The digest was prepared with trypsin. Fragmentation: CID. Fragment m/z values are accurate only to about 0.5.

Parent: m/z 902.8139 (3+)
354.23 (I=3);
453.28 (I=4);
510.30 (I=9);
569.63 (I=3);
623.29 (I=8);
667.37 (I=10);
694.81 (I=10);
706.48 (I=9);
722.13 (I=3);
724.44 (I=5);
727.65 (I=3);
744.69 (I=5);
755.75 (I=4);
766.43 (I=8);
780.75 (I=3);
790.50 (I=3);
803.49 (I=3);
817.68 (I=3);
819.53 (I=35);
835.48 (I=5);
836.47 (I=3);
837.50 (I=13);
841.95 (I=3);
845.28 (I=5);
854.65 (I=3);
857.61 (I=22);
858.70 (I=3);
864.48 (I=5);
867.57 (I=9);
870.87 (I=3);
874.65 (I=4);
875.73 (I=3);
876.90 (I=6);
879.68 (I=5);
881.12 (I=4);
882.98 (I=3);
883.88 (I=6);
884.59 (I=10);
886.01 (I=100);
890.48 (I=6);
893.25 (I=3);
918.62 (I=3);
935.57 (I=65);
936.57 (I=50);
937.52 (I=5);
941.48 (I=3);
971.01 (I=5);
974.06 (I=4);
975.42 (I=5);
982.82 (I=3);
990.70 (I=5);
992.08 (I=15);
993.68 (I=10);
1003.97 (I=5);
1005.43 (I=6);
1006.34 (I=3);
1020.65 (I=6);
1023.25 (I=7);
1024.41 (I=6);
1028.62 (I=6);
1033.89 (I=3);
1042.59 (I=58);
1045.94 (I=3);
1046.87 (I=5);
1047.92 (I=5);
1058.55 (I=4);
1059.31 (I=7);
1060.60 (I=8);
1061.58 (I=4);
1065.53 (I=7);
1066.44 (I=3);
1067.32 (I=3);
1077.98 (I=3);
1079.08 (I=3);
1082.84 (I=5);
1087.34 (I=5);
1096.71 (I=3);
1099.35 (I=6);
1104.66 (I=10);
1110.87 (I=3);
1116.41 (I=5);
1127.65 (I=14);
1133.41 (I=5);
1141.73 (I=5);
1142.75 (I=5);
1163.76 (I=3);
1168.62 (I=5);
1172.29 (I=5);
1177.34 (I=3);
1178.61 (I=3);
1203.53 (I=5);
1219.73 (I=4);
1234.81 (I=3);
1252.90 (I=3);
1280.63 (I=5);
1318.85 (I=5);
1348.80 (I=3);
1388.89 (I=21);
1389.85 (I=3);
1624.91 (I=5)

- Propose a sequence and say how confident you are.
  [Gln->pyro-Glu]-QNQVGLTIVGPEVPLIEGLVDEFEK
Confidence: 99%

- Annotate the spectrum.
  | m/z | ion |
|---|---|
| 354.23 | b3 |
| 453.28 | b4 |
| 510.30 | b5 |
| 623.29 | b6 |
| 667.37 | y5 |
| 694.81 | y12 2+ |
| 706.48 | b7-H2O |
| 724.44 | b7 |
| 766.43 | y6 |
| 819.53 | b8-H2O |
| 837.50 | b8 |
| 857.61 | y15 2+ |
| 886.01 | y16 2+ or b17 2+ |
| 935.57 | y17 2+ |
| 936.57 | y8 or b9 |
| 992.08 | y18 2+ |
| 993.68 | b10 |
| 1020.65 | b20 2+ |
| 1042.59 | y19 2+ |
| 1065.53 | y9 |
| 1066.44 | y9 iso1 |
| 1099.35 | y20 2+ |
| 1127.65 | y21 2+ |
| 1177.34 | y22 2+ |
| 1178.61 | y10 |
| 1219.73 | b12 |
| 1318.85 | b13 |
| 1388.89 | y12 |
| 1389.85 | y12 iso1 |

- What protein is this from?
  Phosphoribosylamine--glycine ligase (purD, P12039), residues 60 to 84.

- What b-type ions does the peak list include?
  b3, b4, b5, b6, b7, b8, b10, b12, b13 and b20.

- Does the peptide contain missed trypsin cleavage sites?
  Zero.